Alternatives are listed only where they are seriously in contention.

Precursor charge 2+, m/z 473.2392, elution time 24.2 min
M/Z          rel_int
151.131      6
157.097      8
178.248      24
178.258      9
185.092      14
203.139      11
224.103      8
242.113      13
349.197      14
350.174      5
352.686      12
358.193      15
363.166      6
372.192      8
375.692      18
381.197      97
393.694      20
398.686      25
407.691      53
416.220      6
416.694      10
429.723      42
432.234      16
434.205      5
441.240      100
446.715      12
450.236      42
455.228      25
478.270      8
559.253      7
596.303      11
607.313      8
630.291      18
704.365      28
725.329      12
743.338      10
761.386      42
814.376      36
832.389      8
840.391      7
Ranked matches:
1) SPGPEKM(ox)AL, probability 0.99
Formula: C40H68N10O14S | Calculated mass: 944.4637 Da | Backbone bonds with an ion: 8 of 8 | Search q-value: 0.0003 | Protein match: SAM and SH3 domain-containing protein 3 (SASH3, O75995) | Organism: Homo sapiens | Measured neutral mass: 944.464 Da
Peak identities: 157.097 (a2); 185.092 (b2); 203.139 (y2); 224.103 (b3-18); 242.113 (b3); 349.197 (y7-64^2); 350.174 (y3); 352.686 (y6^2); 363.166 (b7-18^2); 372.192 (y7-18^2); 381.197 (y7^2); 398.686 (b8-18^2); 407.691 (b8^2); 429.723 (y8^2); 441.240 (p-64^2); 478.270 (y4); 596.303 (b6); 607.313 (y5); 704.365 (y6); 725.329 (b7-18); 743.338 (b7); 761.386 (y7); 814.376 (b8)

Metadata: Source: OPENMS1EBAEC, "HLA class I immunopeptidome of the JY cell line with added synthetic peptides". Sampled organism(s): Homo sapiens. Prep note: protease digestion skipped. Method used for fragmentation: CID.